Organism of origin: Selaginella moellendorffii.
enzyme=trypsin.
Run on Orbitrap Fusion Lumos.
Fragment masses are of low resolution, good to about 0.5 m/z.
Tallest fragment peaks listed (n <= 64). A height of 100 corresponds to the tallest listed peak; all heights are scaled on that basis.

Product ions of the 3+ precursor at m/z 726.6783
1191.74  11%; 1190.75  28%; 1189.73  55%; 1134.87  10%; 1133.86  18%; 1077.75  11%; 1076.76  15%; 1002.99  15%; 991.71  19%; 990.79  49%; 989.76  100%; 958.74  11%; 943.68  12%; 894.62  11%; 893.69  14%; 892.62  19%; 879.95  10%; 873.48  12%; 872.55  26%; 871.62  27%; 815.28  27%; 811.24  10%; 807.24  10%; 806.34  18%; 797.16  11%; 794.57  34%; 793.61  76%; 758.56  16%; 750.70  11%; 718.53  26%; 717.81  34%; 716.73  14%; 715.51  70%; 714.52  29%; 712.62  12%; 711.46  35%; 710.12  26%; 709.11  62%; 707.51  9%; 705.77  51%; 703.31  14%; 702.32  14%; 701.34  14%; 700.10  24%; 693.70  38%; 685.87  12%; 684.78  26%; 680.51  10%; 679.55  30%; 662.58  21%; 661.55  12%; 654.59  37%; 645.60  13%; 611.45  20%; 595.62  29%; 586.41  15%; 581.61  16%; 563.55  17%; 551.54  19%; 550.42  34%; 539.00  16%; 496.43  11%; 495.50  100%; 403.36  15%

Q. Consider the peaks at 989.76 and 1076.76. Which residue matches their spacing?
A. Peak-to-peak difference 87.00; matches serine (S), residue mass 87.03.

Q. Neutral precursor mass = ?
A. Mass (neutral) 2177.013 Da, computed as (m/z − 1.00728) × 3.

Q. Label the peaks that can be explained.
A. 403.36 = y3 +IDR, 550.42 = y4 +F, 679.55 = y5 +E, 793.61 = y6 +N, 892.62 = y7 +V, 989.76 = y8 +P, 495.50 = y8 2+, 1076.76 = y9 +S, 539.00 = y9 2+, 1133.86 = y10 +G, 654.59 = y12 2+ +SS, 611.45 = b5, 758.56 = b6 +M[Oxidation], 871.62 = b7 +I, 958.74 = b8 +S, 1189.73 = b11 +SGS, 595.62 = b11 2+, 693.70 = b13 2+ +PV, 750.70 = b14 2+ +N, 815.28 = b15 2+ +E, 661.55 = y5-H2O, 680.51 = y5 M+1, 794.57 = y6 M+1, 990.79 = y8 M+1, 1077.75 = y9 M+1, 1134.87 = y10 M+1, 1190.75 = b11 M+1

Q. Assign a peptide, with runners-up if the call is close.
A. FKDGYM[Oxidation]ISSGSPVNEFIDR (confidence 99%)

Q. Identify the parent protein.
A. 40S ribosomal protein S3 (SELMODRAFT_438700, D8QYU4), residues 158 to 176 (not unique: other genes encoding it, 1).

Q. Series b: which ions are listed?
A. b5, b6, b7, b8, b11, b13, b14 and b15.

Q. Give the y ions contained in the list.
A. y3, y4, y5, y6, y7, y8, y9, y10 and y12.

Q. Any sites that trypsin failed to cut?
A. Yes; the enzyme missed 1, after K2.